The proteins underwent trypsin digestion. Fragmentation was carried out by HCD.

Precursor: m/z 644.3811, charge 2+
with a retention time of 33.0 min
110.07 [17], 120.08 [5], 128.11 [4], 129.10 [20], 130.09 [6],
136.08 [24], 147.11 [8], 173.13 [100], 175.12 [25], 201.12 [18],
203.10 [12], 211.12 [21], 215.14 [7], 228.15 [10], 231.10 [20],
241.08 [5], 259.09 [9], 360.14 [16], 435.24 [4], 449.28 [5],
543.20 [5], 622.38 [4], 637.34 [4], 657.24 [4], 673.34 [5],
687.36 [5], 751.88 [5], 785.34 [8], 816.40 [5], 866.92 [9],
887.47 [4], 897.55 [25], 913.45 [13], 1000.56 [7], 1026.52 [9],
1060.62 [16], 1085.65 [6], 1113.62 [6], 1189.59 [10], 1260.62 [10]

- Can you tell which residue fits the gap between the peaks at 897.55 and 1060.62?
  Between the peaks lies a gap of 163.07, matching tyrosine (Y), for which the residue mass is 163.06.

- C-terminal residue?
  R, that is, arginine.

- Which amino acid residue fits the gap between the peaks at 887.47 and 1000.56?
  The residue mass of leucine or isoleucine (L/I) is 113.08, which matches the gap of 113.09.

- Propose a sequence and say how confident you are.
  {"ARYPANITLLR": "99%"}

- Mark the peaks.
  Y immonium = 136.08; y1 = 175.12; b2-17 = 211.12; b2 = 228.15; b8-18^2 = 435.24; y8^2 = 449.28; b6 = 673.34; b8 = 887.47; y8 = 897.55; b9 = 1000.56; y9 = 1060.62